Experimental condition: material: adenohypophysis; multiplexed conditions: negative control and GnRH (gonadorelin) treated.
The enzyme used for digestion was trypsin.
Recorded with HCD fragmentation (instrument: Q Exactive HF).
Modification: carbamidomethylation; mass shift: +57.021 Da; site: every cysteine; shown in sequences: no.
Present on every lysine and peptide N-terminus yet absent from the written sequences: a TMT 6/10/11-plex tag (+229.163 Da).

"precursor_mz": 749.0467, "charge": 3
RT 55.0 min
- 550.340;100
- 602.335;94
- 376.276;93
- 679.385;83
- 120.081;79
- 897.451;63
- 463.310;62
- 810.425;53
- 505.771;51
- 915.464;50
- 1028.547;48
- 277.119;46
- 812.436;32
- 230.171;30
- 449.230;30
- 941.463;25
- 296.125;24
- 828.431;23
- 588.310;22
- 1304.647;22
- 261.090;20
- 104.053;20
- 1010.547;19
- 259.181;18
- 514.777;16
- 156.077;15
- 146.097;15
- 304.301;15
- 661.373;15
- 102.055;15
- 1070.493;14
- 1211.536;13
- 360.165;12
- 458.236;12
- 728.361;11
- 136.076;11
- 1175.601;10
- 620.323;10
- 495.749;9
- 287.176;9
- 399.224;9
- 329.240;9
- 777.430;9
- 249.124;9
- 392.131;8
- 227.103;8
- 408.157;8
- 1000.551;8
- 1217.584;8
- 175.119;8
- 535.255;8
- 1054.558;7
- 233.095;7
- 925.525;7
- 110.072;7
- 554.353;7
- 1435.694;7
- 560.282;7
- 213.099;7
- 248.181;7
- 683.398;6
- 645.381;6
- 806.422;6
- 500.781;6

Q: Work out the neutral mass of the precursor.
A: A neutral mass of 2244.118 Da follows from (m/z − 1.00728) × 3.

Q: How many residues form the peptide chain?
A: The peptide has 16 residues.

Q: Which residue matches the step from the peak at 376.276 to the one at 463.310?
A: The residue matching the gap of 87.034 is serine (S), residue mass 87.032.

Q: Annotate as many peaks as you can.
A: y1 +K = 376.28 | y2 +S = 463.31 | y3 +S = 550.34 | y4 +E = 679.39 | y5 +M = 810.43 | y6 +M = 941.46 | y8 +FE = 1217.58 | b4 = 602.34 | b6 +PE = 828.43 | b7 +S = 915.46 | b8 +I = 1028.55 | b10 +FE = 1304.65 | b11 +M = 1435.69 | y4-H2O = 661.37 | b7-H2O = 897.45 | a8 = 1000.55 | int(PE) = 227.10 | int(EM-CO) = 233.10 | int(FE-CO) = 249.12 | int(EM) = 261.09 | int(FE) = 277.12 | int(EMM) = 392.13 | int(FEM) = 408.16 | E immonium = 102.06 | M immonium = 104.05 | F immonium = 120.08 | cleaved tag = 230.17

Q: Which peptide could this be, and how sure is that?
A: GSLDPESIFEMMESSK (very high)

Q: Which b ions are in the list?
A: b4, b6, b7, b8, b10 and b11.